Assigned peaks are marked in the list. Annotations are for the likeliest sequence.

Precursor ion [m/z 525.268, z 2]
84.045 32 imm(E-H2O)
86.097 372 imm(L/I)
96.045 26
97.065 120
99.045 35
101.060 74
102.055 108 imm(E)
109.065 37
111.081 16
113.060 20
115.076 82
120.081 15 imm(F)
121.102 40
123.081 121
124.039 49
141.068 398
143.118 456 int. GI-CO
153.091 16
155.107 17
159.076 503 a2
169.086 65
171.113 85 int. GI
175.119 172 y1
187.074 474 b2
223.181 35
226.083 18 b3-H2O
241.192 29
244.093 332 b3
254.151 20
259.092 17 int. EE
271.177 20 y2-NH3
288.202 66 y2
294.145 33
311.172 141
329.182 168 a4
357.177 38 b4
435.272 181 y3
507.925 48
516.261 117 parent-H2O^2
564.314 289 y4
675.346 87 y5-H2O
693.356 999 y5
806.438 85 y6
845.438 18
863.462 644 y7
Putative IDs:
1. GEGIEEFLR	99%
Monoisotopic mass: 1048.5189 Da | Intensity explained: 79% | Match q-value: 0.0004 | Observed mass: 1048.521 Da | Order not fixed by the main ion series: G1-E2

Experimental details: Species: Xenopus laevis. The peptides come from proteins digested with trypsin. Measured on Q Exactive.